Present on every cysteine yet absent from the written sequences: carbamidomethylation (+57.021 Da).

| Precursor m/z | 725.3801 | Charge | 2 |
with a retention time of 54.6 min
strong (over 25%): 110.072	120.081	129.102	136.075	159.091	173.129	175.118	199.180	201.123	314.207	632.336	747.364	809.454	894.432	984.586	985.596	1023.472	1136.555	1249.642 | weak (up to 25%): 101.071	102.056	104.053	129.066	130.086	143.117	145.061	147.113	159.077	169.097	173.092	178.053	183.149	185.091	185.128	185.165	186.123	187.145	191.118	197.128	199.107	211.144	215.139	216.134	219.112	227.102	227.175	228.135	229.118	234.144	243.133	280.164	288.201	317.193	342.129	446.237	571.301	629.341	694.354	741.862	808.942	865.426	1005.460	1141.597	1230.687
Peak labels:
201.123	b(2)
1023.472	y(9)
173.129	a(2)
314.207	b(3)
120.081	F immonium
894.432	y(8)
199.180	int. LI-CO
1136.555	y(10)
175.118	y(1)
632.336	y(6)
1249.642	y(11)
747.364	y(7)
227.175	int. LI
215.139	int. IE-CO
317.193	y(3)
446.237	y(4)
243.133	int. IE
1005.460	y(9)-H2O
102.056	E immonium
229.118	int. VE
Possible sequences:
1. TVLIEFDSVEAAR | confident
Elemental formula: C64H104N16O22 | Calculated monoisotopic mass: 1448.7511 Da | Precursor error: -3.8 ppm | Bond coverage: 9 of 12 | Protein: DUF1330 domain-containing protein (FRAAL1385, Q0RQX9) | Protein positions: 54-66 | Species: Frankia alni

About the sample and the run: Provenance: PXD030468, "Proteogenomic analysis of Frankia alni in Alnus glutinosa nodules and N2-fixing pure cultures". Sample origin: Frankia alni. Sample details: strain: ACN14a. Protease: trypsin. The instrument was Q Exactive HF.